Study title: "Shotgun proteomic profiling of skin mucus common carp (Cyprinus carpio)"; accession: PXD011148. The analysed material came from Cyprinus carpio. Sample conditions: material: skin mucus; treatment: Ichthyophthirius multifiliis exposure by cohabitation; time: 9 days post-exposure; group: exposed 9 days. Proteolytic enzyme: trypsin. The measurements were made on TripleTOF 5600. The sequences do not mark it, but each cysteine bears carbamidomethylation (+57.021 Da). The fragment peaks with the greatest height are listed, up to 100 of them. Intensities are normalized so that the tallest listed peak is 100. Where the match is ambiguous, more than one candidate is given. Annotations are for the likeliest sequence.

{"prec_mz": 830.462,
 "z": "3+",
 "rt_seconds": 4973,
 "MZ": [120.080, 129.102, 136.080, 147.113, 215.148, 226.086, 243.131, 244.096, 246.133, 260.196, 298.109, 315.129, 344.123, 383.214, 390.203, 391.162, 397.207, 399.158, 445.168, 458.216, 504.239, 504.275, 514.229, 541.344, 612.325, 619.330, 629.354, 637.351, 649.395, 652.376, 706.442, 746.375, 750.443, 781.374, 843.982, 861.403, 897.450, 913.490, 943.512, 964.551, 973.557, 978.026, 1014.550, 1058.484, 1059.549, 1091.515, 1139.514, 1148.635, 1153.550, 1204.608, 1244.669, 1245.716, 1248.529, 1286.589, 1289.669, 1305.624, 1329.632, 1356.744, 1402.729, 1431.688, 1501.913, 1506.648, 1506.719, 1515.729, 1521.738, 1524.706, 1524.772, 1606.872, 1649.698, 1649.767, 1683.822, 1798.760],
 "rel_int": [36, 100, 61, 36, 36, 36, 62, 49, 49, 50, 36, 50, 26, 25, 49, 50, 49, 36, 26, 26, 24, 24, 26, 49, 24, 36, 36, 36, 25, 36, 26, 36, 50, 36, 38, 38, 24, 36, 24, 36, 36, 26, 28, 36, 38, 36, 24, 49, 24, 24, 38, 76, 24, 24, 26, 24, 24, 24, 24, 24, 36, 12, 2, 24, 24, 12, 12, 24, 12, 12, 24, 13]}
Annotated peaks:
147.11 y1+ +K
260.20 y2+ +I
637.35 y5+ +YDV
750.44 y6+ +L
964.55 y8+ +DV
1148.64 y10+ +AL
1245.72 y11+ +P
843.98 y15++
315.13 b3+ +ANE
1244.67 b11+
129.10 y1-H2O+
1356.74 y12-NH3+
298.11 b3-NH3+
445.17 b4-NH3+
390.20 int EFL
391.16 int NEF
397.21 int PALD
120.08 F immonium
Plausible peptides:
1. ANEFLEVGKKQPALDVLYDVIK (confidence 90%)
Bonds covered: 9 of 21; Observed mass: 2488.364 Da; Order not shown by the fragments: A1-E3, F4-V7, G8-Q11, A13-L14, D15-V16, Y18-V20